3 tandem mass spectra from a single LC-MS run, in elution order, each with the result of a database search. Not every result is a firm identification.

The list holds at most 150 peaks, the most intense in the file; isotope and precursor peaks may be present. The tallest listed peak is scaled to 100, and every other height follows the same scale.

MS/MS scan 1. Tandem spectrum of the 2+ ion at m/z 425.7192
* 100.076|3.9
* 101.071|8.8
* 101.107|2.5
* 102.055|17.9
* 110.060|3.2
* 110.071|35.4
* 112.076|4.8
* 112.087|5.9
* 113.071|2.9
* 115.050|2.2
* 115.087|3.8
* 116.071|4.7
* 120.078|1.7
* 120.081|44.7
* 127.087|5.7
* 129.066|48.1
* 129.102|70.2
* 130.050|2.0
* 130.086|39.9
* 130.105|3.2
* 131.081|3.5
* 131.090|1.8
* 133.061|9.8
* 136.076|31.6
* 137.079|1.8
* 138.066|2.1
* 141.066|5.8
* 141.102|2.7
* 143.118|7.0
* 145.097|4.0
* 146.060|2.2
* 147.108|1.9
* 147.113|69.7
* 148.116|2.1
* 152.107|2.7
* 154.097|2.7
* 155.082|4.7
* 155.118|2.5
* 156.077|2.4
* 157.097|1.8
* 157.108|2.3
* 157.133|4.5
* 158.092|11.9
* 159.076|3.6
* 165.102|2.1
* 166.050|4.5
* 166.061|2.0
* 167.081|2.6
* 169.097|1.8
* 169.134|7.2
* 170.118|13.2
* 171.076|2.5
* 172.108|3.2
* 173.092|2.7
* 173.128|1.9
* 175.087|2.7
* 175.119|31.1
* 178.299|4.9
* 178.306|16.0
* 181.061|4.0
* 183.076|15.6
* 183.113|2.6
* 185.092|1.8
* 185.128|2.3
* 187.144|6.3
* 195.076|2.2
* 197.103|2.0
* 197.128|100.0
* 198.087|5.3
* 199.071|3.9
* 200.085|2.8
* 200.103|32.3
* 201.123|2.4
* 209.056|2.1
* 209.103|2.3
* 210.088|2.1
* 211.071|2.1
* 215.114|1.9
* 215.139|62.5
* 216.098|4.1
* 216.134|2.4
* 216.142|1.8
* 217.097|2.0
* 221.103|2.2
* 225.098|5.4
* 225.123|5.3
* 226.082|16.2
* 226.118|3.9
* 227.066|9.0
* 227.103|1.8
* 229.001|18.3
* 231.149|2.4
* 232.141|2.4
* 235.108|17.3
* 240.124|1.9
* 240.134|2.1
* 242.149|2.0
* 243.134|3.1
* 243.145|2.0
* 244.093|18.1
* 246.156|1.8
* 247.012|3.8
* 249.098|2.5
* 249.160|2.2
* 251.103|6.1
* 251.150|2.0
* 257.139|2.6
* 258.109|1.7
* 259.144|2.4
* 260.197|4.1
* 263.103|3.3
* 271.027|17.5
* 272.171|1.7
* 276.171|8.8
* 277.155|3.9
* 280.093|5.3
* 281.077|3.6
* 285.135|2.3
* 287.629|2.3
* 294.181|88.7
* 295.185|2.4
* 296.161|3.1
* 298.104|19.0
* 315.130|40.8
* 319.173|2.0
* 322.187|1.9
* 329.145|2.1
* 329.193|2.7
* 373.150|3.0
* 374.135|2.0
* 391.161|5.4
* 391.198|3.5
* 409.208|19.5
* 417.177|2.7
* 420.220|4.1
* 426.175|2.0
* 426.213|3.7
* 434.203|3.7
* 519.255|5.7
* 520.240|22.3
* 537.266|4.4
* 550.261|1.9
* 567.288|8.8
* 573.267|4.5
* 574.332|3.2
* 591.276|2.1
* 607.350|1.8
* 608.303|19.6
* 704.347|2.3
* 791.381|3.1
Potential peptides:
1) EIAQDFK (good)
Fragment matches: 294.181 [y2], 129.102 [y1-H2O], 147.113 [y1], 215.139 [a2], 120.081 [F immonium], 315.130 [int AQD], 130.086 [y1-NH3], 520.240 [y4-NH3], 608.303 [y5], 409.208 [y3], 102.055 [a1], 276.171 [y2-H2O], 101.071 [Q immonium], 519.255 [y4-H2O], 391.161 [int QDF], 225.123 [b2-H2O], 537.266 [y4], 277.155 [y2-NH3], 391.198 [y3-H2O], 130.105 [y1-H2O M+1], 243.134 [b2], 296.161 [b3-H2O], 101.107 [K immonium], 295.185 [y2 M+1], 148.116 [y1 M+1], 591.276 [y5-NH3], 131.090 [y1-NH3 M+1], 216.142 [a2 M+1]

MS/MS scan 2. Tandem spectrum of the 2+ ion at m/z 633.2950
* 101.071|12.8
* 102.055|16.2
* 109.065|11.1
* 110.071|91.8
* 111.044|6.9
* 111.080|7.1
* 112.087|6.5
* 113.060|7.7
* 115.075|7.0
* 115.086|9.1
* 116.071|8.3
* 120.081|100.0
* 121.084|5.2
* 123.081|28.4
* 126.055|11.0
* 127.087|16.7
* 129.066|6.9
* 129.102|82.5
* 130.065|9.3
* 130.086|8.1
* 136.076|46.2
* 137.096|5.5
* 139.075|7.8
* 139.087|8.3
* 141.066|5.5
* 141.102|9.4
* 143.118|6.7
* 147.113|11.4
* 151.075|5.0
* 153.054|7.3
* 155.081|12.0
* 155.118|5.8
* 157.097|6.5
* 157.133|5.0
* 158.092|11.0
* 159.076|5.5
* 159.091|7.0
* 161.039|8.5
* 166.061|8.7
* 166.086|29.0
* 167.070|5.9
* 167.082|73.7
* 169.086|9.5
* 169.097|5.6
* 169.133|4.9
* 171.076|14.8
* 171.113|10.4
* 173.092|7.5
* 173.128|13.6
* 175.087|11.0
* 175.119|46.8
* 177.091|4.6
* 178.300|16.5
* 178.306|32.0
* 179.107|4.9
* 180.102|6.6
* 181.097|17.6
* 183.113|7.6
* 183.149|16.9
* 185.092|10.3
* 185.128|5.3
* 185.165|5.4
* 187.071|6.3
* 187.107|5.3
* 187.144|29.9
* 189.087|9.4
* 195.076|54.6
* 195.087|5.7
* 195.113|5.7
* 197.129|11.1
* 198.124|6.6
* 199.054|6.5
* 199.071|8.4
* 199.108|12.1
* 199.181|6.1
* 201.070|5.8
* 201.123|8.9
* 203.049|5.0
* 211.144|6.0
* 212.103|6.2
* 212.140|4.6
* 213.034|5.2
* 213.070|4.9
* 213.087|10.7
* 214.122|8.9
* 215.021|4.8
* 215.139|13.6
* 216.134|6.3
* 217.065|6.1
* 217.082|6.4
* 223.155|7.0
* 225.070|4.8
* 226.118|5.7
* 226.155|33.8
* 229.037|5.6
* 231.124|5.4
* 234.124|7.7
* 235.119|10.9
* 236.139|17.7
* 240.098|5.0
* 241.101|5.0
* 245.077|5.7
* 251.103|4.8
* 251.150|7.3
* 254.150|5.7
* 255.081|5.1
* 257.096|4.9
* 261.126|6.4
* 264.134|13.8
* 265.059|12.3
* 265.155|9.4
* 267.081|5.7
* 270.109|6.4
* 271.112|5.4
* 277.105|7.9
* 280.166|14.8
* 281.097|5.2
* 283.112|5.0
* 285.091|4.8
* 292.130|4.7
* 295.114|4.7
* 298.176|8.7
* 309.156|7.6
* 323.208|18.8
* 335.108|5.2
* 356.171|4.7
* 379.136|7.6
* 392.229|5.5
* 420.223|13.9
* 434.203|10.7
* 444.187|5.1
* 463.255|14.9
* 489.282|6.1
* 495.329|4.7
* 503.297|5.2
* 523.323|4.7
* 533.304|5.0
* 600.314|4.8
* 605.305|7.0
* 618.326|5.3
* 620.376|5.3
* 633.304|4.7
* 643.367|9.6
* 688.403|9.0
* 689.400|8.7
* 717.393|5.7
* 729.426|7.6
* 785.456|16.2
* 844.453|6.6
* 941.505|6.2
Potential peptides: unassigned

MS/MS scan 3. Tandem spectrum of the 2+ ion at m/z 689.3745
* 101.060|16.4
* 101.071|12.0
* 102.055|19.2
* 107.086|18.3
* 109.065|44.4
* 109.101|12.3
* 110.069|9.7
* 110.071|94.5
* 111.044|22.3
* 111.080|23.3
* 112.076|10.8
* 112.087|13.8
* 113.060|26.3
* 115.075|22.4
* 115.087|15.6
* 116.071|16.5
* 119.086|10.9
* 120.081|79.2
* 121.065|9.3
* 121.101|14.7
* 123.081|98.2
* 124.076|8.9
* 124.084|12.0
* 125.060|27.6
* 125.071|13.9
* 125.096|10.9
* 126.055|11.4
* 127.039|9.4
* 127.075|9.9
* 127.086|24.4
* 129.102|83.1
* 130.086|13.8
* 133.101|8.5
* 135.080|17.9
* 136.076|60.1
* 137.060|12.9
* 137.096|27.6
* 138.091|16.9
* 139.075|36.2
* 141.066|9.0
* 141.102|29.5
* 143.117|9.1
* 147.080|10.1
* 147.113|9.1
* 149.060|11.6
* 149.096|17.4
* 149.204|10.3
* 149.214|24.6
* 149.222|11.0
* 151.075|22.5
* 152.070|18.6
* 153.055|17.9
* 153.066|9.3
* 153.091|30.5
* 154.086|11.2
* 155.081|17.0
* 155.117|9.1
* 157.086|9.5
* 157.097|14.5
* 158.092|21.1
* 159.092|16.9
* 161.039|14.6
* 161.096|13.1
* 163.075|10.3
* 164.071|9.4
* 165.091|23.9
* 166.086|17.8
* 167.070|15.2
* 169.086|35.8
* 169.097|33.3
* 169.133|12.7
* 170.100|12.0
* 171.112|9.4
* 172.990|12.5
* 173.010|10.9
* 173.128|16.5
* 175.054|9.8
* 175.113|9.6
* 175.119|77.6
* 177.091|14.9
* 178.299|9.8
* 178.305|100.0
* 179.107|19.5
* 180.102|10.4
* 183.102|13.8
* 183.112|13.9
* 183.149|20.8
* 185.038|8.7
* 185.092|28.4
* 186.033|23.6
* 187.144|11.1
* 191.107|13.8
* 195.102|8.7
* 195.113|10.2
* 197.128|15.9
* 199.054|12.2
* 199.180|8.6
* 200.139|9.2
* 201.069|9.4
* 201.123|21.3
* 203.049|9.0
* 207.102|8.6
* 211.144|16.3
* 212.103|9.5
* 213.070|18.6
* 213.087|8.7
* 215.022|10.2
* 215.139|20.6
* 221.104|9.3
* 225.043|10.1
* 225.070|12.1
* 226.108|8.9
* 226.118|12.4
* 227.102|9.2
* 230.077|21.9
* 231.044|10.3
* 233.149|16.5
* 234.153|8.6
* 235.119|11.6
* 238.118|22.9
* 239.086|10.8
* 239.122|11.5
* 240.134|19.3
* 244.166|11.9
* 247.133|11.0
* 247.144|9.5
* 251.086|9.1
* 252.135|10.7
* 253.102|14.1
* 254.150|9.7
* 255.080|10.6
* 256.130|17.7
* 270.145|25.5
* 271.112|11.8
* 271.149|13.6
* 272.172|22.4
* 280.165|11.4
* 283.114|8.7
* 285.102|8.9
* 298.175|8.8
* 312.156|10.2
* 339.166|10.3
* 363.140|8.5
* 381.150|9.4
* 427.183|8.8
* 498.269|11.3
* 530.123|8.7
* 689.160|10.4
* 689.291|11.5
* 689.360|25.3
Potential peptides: no reliable match

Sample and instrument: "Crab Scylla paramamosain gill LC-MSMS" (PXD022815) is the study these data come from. Organism(s): Scylla paramamosain. Protease used: trypsin. Fragmentation was carried out by HCD, with Orbitrap Fusion Lumos as the instrument.